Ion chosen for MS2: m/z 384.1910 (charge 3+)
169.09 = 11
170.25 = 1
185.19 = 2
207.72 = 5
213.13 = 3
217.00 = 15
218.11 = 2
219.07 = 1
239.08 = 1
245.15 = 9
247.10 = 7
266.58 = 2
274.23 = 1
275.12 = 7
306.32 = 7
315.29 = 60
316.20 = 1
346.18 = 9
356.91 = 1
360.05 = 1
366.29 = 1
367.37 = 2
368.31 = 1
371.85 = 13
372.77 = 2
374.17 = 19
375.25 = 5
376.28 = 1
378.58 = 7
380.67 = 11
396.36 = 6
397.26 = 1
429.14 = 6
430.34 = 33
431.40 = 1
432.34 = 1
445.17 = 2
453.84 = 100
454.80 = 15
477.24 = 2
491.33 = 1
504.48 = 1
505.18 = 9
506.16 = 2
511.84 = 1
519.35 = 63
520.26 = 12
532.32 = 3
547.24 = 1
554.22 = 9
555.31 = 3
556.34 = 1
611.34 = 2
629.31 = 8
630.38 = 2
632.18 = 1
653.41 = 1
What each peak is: 396.36 y6^2; 453.84 y7^2; 519.35 y8^2; 245.15 b2; 217.00 a2 or y3^2
ID: LMDMLDERK
Confidence in the match: very high, 99%
Also possible: n/a
Calculated mass: 1149.5522 Da
Explained intensity: 39%
Bonds covered: 3 of 8
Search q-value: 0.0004
Neutral mass: 1149.551 Da

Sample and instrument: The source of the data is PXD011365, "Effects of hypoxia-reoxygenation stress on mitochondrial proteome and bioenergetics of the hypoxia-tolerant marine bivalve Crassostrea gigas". In terms of species, the sample is from Magallana gigas. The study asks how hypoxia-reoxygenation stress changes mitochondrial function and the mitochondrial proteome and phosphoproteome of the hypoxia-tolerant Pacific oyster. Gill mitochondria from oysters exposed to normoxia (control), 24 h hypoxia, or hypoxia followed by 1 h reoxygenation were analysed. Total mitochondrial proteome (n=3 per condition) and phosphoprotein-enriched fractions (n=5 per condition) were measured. Sample details: material: gill mitochondria; extract: phosphoprotein-enriched mitochondrial proteins. Digest: trypsin. Precursors were fragmented using CID. Low-resolution MS/MS; allow 0.5 m/z on fragment masses.